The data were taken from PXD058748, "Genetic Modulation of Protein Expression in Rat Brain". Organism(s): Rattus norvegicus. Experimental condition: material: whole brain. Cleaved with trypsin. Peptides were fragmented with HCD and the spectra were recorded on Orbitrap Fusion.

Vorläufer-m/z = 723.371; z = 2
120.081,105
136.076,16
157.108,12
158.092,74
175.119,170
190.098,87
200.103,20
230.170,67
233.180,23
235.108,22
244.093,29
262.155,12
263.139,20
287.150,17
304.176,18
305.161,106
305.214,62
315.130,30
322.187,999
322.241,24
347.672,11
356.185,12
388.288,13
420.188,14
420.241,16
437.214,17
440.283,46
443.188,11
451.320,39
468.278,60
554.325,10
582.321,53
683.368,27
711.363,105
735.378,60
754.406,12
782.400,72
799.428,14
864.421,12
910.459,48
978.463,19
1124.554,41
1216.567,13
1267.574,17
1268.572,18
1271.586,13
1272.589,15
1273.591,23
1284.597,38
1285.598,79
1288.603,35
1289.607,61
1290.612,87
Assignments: 322.187 (y2+) | 175.119 (y1+) | 305.161 (y2-NH3+) | 711.363 (b3+) | 120.081 (immonium F) | 158.092 (y1-NH3+) | 782.400 (b4+) | 305.214 (whole tag) | 468.278 (b1+) | 735.378 (y6+) | 582.321 (b2+) | 910.459 (b5+) | 440.283 (a1+) | 1124.554 (b7+) | 315.130 (internal-NEA) | 244.093 (internal-NE) | 683.368 (a3+) | 200.103 (internal-AQ) | 978.463 (y8+) | 304.176 (y2-H2O+) | 437.214 (y3+) | 136.076 (immonium Y) | 420.188 (y3-NH3+) | 864.421 (y7+) | 754.406 (a4+) | 157.108 (y1-H2O+) | 443.188 (internal-NEAQ) | 554.325 (a2+)
Putative peptide: (tmtpro)-YNEAQVDFR (prob. 0.99)
Modifications: a TMTpro tag on the N-terminus
Elemental formula: C58[13C]7H97N15[15N]2O20
Intensity explained: 74%
Observed mass: 1444.727 Da
Residues whose order the peaks leave open: none